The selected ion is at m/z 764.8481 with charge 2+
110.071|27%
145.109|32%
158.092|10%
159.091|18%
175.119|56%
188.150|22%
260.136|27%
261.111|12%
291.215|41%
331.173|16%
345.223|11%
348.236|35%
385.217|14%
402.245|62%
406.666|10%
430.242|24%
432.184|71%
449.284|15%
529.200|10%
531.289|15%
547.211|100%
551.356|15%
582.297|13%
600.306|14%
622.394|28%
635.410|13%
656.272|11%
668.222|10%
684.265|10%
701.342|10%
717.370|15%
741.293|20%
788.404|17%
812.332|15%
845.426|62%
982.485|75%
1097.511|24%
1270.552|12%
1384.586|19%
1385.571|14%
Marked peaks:
- 175.12: y1+ +R
- 345.22: y3+ +GI
- 402.25: y4+ +G
- 531.29: y5+ +E
- 717.37: y6+ +W
- 788.40: y7+ +A
- 845.43: y8+ +G
- 982.49: y9+ +H
- 1097.51: y10+ +D
- 260.14: b1+ +(+144.10)-D
- 432.18: b3+ +GD
- 547.21: b4+ +D
- 684.27: b5+ +H
- 741.29: b6+ +G
- 812.33: b7+ +A
- 406.67: b7++
- 158.09: y1-NH3+
- 385.22: y4-NH3+
- 529.20: b4-H2O+
- 656.27: a5+
- 110.07: imm H
- 159.09: imm W
- 145.11: intact tag
Putative peptide: (+144.10)-DGDDHGAWEGGIR
Match confidence: near certain, 99%
PTMs: an iTRAQ 4-plex tag on the N-terminus
Elemental formula: C61[13C]3H93N20[15N]O23
Mass error: -0.5 ppm
Share of listed intensity explained: 70%
Backbone bonds with an ion: 10 of 12
Protein match: Tektin-1 (Tekt1, Q9DAJ2)
Organism: Mus musculus
Observed mass: 1527.682 Da
Order not fixed by the main ion series: G2-D3, G11-I12

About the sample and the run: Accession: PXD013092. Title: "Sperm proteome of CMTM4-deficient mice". Sample origin: Mus musculus. Experimental condition: material: sperm; itraq mix: Cmtm4 knockout and wild type. Peptides were produced with trypsin as the protease. Acquired on Q Exactive.